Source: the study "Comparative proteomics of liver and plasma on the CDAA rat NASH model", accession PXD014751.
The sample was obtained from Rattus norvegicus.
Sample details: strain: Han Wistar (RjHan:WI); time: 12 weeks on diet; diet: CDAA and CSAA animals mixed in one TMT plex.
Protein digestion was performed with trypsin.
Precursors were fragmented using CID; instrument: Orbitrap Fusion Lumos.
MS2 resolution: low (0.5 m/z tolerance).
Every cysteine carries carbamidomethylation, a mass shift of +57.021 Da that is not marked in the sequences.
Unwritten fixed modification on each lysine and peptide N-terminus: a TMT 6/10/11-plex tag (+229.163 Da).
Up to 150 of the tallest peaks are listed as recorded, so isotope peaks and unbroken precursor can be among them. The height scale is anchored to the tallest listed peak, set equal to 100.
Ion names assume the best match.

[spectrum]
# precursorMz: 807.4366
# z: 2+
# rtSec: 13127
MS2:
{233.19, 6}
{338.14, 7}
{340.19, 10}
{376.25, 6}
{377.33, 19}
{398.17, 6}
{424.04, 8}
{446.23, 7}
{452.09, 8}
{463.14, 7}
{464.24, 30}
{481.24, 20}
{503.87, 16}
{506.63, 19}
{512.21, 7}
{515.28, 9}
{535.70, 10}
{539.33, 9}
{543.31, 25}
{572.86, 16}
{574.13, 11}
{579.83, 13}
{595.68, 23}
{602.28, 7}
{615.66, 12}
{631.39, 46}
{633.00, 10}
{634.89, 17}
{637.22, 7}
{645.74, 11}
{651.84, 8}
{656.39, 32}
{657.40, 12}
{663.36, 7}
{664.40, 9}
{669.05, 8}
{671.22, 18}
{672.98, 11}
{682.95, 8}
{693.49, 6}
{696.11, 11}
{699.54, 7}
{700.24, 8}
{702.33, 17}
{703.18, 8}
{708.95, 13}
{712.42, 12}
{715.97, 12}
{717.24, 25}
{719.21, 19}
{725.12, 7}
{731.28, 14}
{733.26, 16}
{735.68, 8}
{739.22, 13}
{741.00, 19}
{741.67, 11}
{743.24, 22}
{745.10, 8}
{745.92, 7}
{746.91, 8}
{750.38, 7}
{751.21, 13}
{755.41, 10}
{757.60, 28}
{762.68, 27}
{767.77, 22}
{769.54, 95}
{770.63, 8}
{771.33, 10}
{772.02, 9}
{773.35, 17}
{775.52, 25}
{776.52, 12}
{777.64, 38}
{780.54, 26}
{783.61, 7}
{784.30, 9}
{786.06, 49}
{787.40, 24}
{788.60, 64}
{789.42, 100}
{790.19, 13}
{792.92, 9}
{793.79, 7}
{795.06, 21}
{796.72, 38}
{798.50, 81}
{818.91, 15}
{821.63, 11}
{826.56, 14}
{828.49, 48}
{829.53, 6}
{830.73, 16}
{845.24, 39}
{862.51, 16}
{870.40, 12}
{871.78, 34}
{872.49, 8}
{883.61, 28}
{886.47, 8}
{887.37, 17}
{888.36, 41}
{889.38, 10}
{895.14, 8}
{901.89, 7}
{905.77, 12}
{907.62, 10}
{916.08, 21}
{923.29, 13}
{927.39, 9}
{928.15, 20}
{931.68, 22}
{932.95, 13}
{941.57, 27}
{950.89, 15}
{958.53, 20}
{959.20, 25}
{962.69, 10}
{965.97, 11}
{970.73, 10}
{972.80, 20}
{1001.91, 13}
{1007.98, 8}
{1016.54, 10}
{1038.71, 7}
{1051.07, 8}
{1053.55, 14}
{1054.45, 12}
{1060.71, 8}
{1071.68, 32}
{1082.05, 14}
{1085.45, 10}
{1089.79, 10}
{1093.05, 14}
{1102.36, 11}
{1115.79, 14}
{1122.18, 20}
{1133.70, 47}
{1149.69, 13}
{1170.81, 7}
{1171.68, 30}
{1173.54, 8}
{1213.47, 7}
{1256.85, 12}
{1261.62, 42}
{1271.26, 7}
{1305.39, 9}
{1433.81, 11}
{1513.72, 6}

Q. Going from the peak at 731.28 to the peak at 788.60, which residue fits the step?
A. Spacing 57.32 -> glycine (G), residue mass 57.02.

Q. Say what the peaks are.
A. 424.04 is y4+ | 463.14 is y5-H2O+ | 481.24 is y5+ | 515.28 is a3+ | 543.31 is b3+ | 656.39 is b4+ | 657.40 is b4+ iso1 | 731.28 is y7+ | 769.54 is b5+ | 770.63 is b5+ iso1 | 788.60 is y8+ | 798.50 is parent-H2O++ | 826.56 is b6+ | 845.24 is y9+ | 883.61 is b7+ | 958.53 is y10+ | 970.73 is b8+ | 1071.68 is y11+ | 1133.70 is b9+ | 1261.62 is b11+

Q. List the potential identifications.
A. ITVIIGGSYGAGNY
Estimated confidence: 99%

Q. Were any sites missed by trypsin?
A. Zero missed sites.

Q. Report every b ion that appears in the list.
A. b3, b4, b5, b6, b7, b8, b9 and b11.